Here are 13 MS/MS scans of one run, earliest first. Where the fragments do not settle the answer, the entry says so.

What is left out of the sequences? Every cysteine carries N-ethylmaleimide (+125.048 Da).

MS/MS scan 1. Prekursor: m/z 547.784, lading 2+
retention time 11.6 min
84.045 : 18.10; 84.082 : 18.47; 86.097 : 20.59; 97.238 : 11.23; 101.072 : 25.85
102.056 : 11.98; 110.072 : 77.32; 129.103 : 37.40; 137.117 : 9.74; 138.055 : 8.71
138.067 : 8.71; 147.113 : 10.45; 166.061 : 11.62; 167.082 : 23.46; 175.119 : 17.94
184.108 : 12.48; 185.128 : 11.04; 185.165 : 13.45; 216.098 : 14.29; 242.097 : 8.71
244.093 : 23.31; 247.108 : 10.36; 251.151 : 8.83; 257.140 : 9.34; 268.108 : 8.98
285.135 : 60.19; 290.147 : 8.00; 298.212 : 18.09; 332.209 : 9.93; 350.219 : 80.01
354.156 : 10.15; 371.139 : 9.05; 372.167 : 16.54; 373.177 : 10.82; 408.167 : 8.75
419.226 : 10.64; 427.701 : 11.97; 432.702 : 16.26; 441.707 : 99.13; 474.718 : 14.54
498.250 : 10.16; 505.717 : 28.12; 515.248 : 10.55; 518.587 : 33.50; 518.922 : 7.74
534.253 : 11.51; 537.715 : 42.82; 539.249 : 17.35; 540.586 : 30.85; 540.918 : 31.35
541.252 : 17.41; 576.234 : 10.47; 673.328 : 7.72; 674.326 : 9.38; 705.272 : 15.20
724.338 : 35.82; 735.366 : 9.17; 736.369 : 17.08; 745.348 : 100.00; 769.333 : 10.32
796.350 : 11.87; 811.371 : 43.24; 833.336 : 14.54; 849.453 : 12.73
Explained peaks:
- Imm-K-NH3, 84.082
- Imm-L/I, 86.097
- Imm-H, 110.072
- y1-H2O, 129.103
- y1, 147.113
- a2, 185.165
- GAS internal, 216.098
- b3-H2O, 332.209
- b3, 350.219
- y8^2, 373.177
- y5, 419.226
- y9-H2O^2, 432.702
- y9^2, 441.707
- y10^2, 498.250
- y6, 534.253
- y8, 745.348
Best hit: VLHPNN[Deamidated]GGASK, probable, 95%
Bonds covered: 6 of 10; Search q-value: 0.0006; Species: Drosophila melanogaster; Residues whose order the peaks leave open: P4-N5, G7-S10

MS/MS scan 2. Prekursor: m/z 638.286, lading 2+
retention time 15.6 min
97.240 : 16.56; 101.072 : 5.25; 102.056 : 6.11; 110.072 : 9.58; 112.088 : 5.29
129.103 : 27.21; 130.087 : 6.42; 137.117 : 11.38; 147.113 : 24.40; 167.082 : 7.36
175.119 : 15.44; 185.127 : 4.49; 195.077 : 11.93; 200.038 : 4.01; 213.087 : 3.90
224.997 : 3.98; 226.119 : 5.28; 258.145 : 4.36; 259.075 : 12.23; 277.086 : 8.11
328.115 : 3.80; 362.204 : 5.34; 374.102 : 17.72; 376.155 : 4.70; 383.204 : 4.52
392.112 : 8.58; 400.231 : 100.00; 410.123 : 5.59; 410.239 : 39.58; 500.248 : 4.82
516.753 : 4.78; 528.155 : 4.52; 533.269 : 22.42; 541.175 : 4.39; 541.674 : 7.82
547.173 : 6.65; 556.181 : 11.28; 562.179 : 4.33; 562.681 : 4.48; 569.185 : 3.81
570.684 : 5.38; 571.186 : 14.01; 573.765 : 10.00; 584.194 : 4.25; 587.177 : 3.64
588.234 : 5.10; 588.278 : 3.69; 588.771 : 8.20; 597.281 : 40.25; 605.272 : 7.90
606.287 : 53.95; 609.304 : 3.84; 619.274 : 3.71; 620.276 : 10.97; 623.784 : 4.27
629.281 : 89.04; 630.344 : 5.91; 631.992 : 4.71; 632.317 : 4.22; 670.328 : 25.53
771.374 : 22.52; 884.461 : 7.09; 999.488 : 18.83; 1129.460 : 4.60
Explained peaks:
- Imm-Q, 101.072
- a1, 102.056
- Imm-H, 110.072
- y1-H2O, 129.103
- y1-NH3, 130.087
- y1, 147.113
- b2-CH4SO, 213.087
- y2-NH3, 258.145
- b2-H2O, 259.075
- b2, 277.086
- b3-CH4SO, 328.115
- y3, 362.204
- b3-H2O, 374.102
- M[Oxidation]DL internal, 376.155
- b3, 392.112
- y9^2, 500.248
- y5, 533.269
- y10^2, 573.765
- b5-H2O, 588.234
- parent-CH4SO^2, 606.287
- parent-H2O^2, 629.281
- y6, 670.328
- y7, 771.374
- y8, 884.461
- y9, 999.488
- b10, 1129.460
Best hit: [Acetyl]-SM[Oxidation]DLTHGNSQK, likely, 80%

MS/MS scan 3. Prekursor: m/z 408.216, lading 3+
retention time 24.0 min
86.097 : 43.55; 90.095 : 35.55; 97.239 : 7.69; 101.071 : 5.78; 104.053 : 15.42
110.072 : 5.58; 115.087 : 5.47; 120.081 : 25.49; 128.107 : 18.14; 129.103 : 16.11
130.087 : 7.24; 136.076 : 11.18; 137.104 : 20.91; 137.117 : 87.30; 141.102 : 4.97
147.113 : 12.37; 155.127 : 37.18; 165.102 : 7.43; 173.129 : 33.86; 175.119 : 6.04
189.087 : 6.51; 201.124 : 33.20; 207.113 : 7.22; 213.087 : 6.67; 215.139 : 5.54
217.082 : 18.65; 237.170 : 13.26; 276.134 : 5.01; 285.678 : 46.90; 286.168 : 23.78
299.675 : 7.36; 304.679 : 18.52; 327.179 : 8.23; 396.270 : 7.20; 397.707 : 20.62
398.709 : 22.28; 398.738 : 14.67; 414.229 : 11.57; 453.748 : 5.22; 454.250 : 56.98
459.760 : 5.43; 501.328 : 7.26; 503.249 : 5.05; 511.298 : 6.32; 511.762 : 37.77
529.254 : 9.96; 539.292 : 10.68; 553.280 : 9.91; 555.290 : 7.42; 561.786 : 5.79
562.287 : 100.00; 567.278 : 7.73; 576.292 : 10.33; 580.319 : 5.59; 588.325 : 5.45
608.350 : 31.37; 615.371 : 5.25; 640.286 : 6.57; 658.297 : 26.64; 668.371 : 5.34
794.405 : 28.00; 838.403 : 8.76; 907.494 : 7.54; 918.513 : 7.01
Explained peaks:
- Imm-L/I, 86.097
- Imm-M, 104.053
- y1-H2O, 137.117
- y1, 155.127
- a2, 173.129
- TD-CO internal, 189.087
- b2, 201.124
- TD internal, 217.082
- y2, 286.168
- y6^2, 397.707
- y7^2, 454.250
- y8-NH3^2, 503.249
- y8^2, 511.762
- y4, 529.254
- y9-H2O^2, 553.280
- y9^2, 562.287
- y5-H2O, 640.286
- y5, 658.297
- y6, 794.405
- y7, 907.494
Best hit: VTDLK[Label:13C(6)15N(2)]ENEMK[Label:13C(6)15N(2)], confident, 99%
Bonds covered: 8 of 9; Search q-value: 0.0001; Residues whose order the peaks leave open: N7-E8

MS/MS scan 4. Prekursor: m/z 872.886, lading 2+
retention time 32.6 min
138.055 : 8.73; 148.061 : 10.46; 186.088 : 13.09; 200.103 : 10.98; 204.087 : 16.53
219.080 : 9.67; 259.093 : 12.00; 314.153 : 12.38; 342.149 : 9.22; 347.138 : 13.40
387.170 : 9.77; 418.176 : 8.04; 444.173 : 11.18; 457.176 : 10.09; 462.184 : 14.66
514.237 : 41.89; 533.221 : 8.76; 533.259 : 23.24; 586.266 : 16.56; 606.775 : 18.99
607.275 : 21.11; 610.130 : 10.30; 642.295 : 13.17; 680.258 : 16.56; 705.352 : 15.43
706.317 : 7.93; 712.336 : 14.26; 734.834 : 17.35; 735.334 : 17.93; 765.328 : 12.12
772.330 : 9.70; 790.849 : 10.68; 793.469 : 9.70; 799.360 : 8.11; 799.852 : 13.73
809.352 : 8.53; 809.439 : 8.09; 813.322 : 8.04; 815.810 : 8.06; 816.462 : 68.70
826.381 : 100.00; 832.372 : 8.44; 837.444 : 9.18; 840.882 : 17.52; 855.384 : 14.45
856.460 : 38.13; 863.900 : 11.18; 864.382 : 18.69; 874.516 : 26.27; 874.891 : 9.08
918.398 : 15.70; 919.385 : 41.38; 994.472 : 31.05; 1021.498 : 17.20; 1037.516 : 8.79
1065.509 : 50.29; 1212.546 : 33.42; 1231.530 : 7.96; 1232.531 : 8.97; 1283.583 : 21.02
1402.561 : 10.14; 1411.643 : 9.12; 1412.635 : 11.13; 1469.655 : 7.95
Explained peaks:
- y1, 148.061
- QG internal, 186.088
- AQ internal, 200.103
- AM[Oxidation] internal, 219.080
- y2-H2O, 259.093
- M[Oxidation]AQ internal, 347.138
- PAAM[Oxidation] internal, 387.170
- AM[Oxidation]AQ internal, 418.176
- y4-H2O, 444.173
- y4, 462.184
- b5, 514.237
- y5, 533.221
- b11^2, 533.259
- PAAM[Oxidation]AQ internal, 586.266
- b12^2, 606.775
- b12^2+i, 607.275
- b13^2, 642.295
- y6, 680.258
- b14^2, 706.317
- b7, 712.336
- b15^2, 734.834
- b15^2+i, 735.334
- b16-NH3^2, 790.849
- b16^2, 799.360
- b8-NH3, 809.352
- b8, 826.381
- parent-CH4SO^2, 840.882
- y9-CH4SO, 855.384
- y9, 919.385
- b10, 994.472
- a11, 1037.516
- b11, 1065.509
- b12, 1212.546
- y12, 1231.530
- y12+i, 1232.531
- b13, 1283.583
- b14, 1411.643
- b14+i, 1412.635
Best hit: RGGNEPTNPAAM[Oxidation]AQGQ[Deamidated]E, probable, 90%; else RGGNEPTNPAAM[Oxidation]AQ[Deamidated]GQE, unlikely, 10%
Positional isomers that this scan does not fully resolve.
Bonds covered: 10 of 16; Species: Drosophila melanogaster; Residues whose order the peaks leave open: R1-E5, P6-T7, P9-A10

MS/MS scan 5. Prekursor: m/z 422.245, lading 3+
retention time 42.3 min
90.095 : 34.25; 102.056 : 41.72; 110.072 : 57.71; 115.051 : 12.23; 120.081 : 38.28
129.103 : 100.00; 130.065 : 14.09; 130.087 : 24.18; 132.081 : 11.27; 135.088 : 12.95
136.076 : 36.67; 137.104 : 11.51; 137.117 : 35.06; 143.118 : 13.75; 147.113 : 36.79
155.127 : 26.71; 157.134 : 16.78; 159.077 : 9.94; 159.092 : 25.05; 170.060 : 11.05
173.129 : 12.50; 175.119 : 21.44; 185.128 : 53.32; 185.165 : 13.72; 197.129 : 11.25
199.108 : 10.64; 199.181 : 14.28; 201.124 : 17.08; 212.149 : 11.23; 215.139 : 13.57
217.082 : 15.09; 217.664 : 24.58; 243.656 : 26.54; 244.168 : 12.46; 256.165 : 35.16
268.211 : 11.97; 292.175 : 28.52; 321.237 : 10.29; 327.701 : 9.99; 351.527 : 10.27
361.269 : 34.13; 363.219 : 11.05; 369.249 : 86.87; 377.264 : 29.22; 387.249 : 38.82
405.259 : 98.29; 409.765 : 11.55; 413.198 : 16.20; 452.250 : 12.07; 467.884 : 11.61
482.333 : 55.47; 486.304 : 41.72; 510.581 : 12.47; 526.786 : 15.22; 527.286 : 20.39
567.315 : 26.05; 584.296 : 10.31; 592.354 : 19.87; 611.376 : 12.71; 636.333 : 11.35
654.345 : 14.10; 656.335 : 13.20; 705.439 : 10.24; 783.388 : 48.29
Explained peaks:
- Imm-E, 102.056
- y1, 185.128
- y2, 256.165
- y3, 369.249
- y4, 482.333
- b5, 567.315
- y5, 611.376
- b6-H2O, 636.333
- b6, 654.345
- b7, 783.388
Best hit: LR[Label:13C(6)15N(4)]TGESEILAR[Label:13C(6)15N(4)], confident, 99%
Bonds covered: 6 of 10; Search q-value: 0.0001; Species: Drosophila melanogaster; Residues whose order the peaks leave open: L1-E5

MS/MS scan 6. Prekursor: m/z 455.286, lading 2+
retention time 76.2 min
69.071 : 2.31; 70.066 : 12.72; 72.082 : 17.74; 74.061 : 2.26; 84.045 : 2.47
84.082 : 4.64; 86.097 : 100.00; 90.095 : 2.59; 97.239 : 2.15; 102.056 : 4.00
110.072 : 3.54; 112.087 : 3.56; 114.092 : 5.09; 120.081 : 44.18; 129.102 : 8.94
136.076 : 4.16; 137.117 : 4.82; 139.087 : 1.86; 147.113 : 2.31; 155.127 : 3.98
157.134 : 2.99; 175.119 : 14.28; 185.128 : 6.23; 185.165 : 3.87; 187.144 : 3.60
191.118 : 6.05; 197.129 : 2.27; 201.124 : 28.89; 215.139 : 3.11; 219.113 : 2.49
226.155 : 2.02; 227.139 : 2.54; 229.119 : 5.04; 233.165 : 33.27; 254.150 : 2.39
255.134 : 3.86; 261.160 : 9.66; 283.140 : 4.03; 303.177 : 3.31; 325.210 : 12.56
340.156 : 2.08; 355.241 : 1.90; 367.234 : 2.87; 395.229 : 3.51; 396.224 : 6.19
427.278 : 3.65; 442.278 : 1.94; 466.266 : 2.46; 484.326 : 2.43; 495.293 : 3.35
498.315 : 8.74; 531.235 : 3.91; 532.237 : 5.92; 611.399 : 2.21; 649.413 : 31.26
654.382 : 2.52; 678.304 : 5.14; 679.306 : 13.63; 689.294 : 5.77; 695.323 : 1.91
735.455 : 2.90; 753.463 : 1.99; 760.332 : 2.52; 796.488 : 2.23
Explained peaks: none made
Best hit: none found

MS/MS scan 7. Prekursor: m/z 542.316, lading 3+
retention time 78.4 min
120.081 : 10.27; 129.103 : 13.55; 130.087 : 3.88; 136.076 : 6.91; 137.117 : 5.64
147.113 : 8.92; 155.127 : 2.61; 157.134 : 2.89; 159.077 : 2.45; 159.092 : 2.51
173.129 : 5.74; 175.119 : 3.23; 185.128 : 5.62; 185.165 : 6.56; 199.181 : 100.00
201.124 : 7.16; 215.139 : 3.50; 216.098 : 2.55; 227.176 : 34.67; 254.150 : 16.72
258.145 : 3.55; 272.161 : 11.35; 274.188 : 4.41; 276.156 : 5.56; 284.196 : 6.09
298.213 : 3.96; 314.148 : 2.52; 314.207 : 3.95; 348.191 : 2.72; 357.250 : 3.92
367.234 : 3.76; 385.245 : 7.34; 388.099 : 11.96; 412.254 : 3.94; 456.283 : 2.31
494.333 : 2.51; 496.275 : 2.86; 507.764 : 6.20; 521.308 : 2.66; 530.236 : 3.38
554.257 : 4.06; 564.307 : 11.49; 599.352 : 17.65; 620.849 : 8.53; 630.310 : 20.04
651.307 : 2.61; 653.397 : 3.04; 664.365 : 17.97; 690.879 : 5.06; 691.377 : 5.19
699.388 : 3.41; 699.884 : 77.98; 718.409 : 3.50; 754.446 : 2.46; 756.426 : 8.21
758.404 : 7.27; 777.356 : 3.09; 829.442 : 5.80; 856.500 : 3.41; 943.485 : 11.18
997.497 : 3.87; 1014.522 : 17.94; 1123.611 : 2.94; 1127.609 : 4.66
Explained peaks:
- y1-H2O, 129.103
- y1-NH3, 130.087
- y1, 147.113
- IA-CO internal, 157.134
- AS internal, 159.077
- SL-CO internal, 173.129
- IA internal, 185.128
- a2, 199.181
- SL internal, 201.124
- b2, 227.176
- IAS-H2O internal, 254.150
- y2-H2O, 258.145
- IAS internal, 272.161
- y2, 276.156
- b3, 298.213
- SLL internal, 314.207
- a4, 357.250
- b4-H2O, 367.234
- b4, 385.245
- LLAN internal, 412.254
- y9^2, 507.764
- y10^2, 564.307
- y11^2, 620.849
- y5, 630.310
- y12^2, 664.365
- y13-H2O^2, 690.879
- y13-NH3^2, 691.377
- y13^2, 699.884
- y14^2, 756.426
- y6, 758.404
- y7, 829.442
- y8, 943.485
- y9-NH3, 997.497
- y9, 1014.522
- y10, 1127.609
Best hit: LIASLLANAKPQEQ[Deamidated]K, probable, 95%
Bonds covered: 12 of 14; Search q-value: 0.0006; Species: Drosophila melanogaster; Residues whose order the peaks leave open: P11-E13

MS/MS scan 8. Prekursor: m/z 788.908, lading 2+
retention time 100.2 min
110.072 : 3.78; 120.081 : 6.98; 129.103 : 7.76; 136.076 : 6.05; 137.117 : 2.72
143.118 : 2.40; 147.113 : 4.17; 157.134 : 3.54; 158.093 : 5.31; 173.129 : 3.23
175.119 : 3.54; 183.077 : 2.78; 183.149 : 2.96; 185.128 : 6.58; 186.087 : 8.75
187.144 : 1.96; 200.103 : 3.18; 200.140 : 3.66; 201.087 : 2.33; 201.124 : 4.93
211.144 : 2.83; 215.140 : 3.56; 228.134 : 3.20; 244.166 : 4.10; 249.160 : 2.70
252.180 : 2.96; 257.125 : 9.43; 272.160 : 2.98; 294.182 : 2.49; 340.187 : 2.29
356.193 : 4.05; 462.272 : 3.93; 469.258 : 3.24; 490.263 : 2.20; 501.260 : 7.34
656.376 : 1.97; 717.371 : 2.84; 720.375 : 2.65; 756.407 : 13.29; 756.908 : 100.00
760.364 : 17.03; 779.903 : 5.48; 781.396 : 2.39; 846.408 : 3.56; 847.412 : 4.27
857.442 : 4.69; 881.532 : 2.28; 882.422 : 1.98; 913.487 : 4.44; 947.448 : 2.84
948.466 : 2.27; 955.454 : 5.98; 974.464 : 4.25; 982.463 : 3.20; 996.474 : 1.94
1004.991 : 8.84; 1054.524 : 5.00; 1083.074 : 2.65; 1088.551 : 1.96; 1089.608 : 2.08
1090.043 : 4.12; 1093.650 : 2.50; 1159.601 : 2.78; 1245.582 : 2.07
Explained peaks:
- Imm-F, 120.081
- a2, 173.129
- y1, 185.128
- b2, 201.124
- y7-CH4SO^2, 469.258
- y7^2, 501.260
- y5-CH4SO, 656.376
- y5, 720.375
- parent-CH4SO^2, 756.908
- parent-H2O^2, 779.903
- b7, 857.442
Best hit: SLIFDR[Label:13C(6)15N(4)]DFIM[Oxidation]QR[Label:13C(6)15N(4)], unlikely, 25%

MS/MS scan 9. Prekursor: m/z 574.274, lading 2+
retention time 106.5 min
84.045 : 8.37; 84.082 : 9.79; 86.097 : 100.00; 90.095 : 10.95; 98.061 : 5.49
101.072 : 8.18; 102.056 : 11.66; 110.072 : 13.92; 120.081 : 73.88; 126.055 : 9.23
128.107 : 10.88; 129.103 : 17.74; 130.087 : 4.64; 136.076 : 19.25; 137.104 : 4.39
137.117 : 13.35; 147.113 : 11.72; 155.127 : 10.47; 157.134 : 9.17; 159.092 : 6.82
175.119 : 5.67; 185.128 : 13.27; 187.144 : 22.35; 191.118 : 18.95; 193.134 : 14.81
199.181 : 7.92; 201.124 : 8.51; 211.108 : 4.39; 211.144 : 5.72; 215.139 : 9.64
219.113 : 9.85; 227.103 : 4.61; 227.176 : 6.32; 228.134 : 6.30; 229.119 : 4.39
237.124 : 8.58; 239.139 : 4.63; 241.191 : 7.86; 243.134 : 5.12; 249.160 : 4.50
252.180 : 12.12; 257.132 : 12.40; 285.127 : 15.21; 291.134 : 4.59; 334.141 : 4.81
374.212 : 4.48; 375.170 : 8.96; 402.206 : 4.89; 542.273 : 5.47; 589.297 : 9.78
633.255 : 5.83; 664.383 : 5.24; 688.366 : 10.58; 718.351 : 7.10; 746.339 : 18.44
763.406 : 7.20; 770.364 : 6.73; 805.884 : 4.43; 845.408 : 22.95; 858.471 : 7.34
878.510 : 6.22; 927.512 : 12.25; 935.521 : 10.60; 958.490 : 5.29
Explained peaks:
- Imm-E-H2O, 84.045
- Imm-K-NH3, 84.082
- Imm-L/I, 86.097
- Imm-E, 102.056
- y1-H2O, 129.103
- y1-NH3, 130.087
- y1, 147.113
- b2-CH4SO, 239.139
- b2-H2O, 285.127
- a3, 374.212
- y2, 375.170
- b3, 402.206
- parent-CH4SO^2, 542.273
- y4, 633.255
- y5, 746.339
- y6, 845.408
- y7, 958.490
Best hit: [Acetyl]-M[Oxidation]LVIEECK, probable, 90%
Bonds covered: 6 of 7; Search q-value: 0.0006; Residues whose order the peaks leave open: none

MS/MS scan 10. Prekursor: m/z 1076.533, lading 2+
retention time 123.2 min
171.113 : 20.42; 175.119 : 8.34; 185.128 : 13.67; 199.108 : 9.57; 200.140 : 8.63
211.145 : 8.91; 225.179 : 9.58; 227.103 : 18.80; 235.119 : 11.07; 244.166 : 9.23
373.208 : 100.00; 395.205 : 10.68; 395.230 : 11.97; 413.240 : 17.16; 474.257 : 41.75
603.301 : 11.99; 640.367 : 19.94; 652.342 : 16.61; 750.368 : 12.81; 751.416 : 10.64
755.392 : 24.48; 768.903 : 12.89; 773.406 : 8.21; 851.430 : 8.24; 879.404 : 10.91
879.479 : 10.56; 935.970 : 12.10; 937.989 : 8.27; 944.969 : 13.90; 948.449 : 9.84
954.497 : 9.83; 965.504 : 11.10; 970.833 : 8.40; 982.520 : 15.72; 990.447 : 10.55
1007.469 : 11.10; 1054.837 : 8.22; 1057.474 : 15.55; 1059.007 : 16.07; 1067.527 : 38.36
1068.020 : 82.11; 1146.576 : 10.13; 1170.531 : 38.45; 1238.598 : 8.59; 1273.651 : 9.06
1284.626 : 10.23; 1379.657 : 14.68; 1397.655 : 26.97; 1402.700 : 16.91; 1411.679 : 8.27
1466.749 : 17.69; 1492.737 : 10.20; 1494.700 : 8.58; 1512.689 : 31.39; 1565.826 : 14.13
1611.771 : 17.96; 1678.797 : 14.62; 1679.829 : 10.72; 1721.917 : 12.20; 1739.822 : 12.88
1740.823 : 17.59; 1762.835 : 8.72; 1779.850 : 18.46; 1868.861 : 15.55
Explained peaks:
- b1, 171.113
- TP internal, 199.108
- PE internal, 227.103
- y3, 373.208
- b3-H2O, 395.230
- b3, 413.240
- y4, 474.257
- y5, 603.301
- b5, 640.367
- y6, 750.368
- b6, 755.392
- b7-H2O, 851.430
- y7, 879.404
- b8-NH3, 965.504
- b8, 982.520
- y8-NH3, 990.447
- y8, 1007.469
- parent-H2O^2, 1067.527
- parent-NH3^2, 1068.020
- y9, 1170.531
- b10, 1273.651
- y11-H2O, 1379.657
- y11, 1397.655
- b11, 1402.700
- y12, 1512.689
- y13, 1611.771
- b13, 1678.797
- y14, 1739.822
- y14+i, 1740.823
- b14-NH3, 1762.835
- b14, 1779.850
- y15, 1868.861
Best hit: [Acetyl]-KLEQVDNLYQEFETPEK, probable, 90%
Bonds covered: 13 of 16; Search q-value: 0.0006; Residues whose order the peaks leave open: N7-L8, P15-K17

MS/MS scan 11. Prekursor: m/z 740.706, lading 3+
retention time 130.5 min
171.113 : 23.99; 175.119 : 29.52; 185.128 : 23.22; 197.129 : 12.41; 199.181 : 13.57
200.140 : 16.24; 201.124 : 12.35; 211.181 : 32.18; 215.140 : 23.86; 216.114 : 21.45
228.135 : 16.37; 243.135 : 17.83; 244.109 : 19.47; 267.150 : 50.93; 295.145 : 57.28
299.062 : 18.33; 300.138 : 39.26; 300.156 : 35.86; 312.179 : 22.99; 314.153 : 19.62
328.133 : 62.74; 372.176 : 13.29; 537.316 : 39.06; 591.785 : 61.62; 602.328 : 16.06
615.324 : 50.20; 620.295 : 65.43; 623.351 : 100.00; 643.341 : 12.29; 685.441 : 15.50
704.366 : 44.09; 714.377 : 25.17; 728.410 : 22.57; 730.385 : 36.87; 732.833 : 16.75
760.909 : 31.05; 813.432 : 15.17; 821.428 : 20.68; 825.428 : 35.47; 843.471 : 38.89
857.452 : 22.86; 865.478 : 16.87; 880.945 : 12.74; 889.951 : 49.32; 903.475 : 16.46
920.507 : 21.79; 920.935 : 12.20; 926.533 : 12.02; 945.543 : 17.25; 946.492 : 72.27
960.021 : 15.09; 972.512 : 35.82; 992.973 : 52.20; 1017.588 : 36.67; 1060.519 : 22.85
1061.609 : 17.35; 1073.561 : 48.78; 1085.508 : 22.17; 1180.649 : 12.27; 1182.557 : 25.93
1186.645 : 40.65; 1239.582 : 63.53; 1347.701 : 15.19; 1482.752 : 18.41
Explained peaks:
- a2, 300.138
- ELG internal, 300.156
- b2, 328.133
- IEE internal, 372.176
- y13^2, 704.366
- y14^2, 760.909
- y7, 821.428
- y15^2, 825.428
- y16-H2O^2, 880.945
- y16^2, 889.951
- y8-NH3, 903.475
- y17^2, 946.492
- y18^2, 1060.519
Best hit: VCIEELGDTTIVAFRNEGK at M+1, probable, 90%
Bonds covered: 7 of 18; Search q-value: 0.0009; Species: Drosophila melanogaster; Residues whose order the peaks leave open: G7-V12, A13-K19

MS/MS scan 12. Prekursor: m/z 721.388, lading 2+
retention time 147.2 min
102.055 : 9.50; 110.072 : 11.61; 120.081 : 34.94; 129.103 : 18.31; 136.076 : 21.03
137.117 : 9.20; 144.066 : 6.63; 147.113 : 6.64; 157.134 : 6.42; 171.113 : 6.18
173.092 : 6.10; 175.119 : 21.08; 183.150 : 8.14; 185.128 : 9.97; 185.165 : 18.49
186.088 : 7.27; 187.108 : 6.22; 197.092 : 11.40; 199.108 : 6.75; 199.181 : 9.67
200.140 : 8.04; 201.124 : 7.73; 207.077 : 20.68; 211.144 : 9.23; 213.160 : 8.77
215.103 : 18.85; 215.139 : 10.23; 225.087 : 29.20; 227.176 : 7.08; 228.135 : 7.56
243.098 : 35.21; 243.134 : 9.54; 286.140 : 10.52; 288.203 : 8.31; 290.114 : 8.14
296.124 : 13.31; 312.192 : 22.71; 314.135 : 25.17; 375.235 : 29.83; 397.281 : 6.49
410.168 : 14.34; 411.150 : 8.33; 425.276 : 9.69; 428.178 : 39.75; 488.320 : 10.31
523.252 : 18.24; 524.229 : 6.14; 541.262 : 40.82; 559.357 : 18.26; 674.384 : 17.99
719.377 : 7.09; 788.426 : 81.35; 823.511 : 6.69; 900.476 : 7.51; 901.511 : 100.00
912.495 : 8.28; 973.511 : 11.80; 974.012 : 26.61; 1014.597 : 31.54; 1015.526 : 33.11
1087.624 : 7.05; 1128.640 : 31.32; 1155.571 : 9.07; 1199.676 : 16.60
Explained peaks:
- Imm-E, 102.055
- a1, 144.066
- AL-CO internal, 157.134
- y1, 175.119
- AL internal, 185.128
- AN internal, 186.088
- LL-CO internal, 199.181
- NL-CO internal, 200.140
- LS internal, 201.124
- a2, 215.103
- b2-H2O, 225.087
- LL internal, 227.176
- NL internal, 228.135
- b2, 243.098
- a3, 286.140
- y2, 288.203
- b3-H2O, 296.124
- b3, 314.135
- y3, 375.235
- b4-H2O, 410.168
- b4-NH3, 411.150
- b4, 428.178
- y4, 488.320
- b5-H2O, 523.252
- b5, 541.262
- y5, 559.357
- y6, 674.384
- y7, 788.426
- y8, 901.511
- y9, 1014.597
- y10, 1128.640
- y11, 1199.676
Best hit: [Acetyl]-EAANLLNDALSIR, possible, 50%

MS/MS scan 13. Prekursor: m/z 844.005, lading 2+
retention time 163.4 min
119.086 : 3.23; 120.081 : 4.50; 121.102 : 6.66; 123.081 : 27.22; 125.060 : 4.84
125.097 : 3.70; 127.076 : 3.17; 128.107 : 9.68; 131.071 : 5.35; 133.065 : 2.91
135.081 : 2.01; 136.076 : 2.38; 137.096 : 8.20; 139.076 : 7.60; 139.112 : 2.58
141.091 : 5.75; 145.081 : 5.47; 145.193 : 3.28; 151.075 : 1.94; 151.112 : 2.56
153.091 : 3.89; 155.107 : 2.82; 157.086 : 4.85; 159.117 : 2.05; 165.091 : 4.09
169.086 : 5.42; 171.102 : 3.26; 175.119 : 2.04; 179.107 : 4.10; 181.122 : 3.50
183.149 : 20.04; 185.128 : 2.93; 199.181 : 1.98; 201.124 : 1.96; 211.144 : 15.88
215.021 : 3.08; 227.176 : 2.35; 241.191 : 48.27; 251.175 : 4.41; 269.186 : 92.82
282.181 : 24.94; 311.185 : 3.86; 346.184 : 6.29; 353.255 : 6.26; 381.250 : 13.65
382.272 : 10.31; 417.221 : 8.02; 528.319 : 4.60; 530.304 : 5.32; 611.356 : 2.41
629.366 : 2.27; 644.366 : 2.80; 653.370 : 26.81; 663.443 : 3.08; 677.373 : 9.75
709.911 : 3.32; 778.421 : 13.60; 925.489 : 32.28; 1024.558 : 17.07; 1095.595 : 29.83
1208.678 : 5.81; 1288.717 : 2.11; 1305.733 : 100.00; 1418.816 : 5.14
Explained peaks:
- Imm-F, 120.081
- a1, 128.107
- y1, 175.119
- IP-CO internal, 183.149
- IA internal, 185.128
- LI-CO internal, 199.181
- IP internal, 211.144
- LI internal, 227.176
- a2, 241.191
- b2-H2O, 251.175
- b2, 269.186
- PIA internal, 282.181
- y3, 346.184
- PIAV internal, 381.250
- b3, 382.272
- y4, 417.221
- PIAVF internal, 528.319
- y5, 530.304
- PIAVFT internal, 629.366
- y12-H2O^2, 644.366
- y12^2, 653.370
- b6, 663.443
- y6, 677.373
- y13^2, 709.911
- y7, 778.421
- y8, 925.489
- y9, 1024.558
- y10, 1095.595
- y11, 1208.678
- y12-NH3, 1288.717
- y12, 1305.733
- y13, 1418.816
Best hit: [Acetyl]-LLIPIAVFTFLAGNR, likely, 80%

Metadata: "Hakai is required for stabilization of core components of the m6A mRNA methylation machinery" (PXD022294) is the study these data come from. Sample species: Drosophila melanogaster. Sample conditions: strain: S2R+; material: cells; silac mix: Hakai knockdown (heavy) vs lacZ control knockdown (light), forward. Peptides were generated by digestion with trypsin. Peptides were fragmented with HCD and the spectra were recorded on Q Exactive Plus.